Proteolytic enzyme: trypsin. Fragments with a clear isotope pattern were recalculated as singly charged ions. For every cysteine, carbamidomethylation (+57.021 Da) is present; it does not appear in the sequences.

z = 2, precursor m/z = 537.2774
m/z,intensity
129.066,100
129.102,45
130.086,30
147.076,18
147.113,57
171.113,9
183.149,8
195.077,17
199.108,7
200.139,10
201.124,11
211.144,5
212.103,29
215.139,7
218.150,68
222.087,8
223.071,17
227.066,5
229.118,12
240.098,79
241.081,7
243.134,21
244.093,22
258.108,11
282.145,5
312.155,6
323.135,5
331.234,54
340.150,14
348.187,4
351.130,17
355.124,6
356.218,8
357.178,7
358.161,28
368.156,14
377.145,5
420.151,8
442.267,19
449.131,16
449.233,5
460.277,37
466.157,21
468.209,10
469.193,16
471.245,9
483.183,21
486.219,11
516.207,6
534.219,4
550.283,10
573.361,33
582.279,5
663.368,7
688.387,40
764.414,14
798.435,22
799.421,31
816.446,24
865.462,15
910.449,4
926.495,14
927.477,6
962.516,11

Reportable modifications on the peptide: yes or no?
None.

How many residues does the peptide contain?
9 residues.

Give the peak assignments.
y1 (147.11), y2 (218.15), y3 (331.23), y4 (460.28), y5 (573.36), y6 (688.39), y7 (816.45), b2 (258.11), y1-H2O (129.10), y1-NH3 (130.09), y2-H2O (200.14), y2-NH3 (201.12), y4-H2O (442.27), y7-H2O (798.44), y7-NH3 (799.42), y8-H2O (926.50), y8-NH3 (927.48), b2-H2O (240.10), b2-NH3 (241.08), b3-H2O (368.16), b4-H2O (483.18), int(LE-CO) (215.14), int(DL) (229.12), int(LE) (243.13), int(QD) (244.09), int(DLE-H2O) (340.15), int(LEL) (356.22), int(QDL) (357.18), int(DLE) (358.16), int(DLEL) (471.25), int(QDLE) (486.22)

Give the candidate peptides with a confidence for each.
EQQDLELAK
How sure: secure, 99%
Other possibilities: none found

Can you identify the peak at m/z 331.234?
mz=331.234; ion=y3; description=the last 3 residues (LAK), charge 1+

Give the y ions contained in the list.
y1, y2, y3, y4, y5, y6 and y7.

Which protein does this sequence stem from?
Probable 26S proteasome non-ATPase regulatory subunit 3 (LOC118273449, A0A2H1X096, Spodoptera frugiperda), residues 475 to 483; number of other genes with the same peptide: 1.

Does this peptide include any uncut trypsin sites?
Missed sites: 0.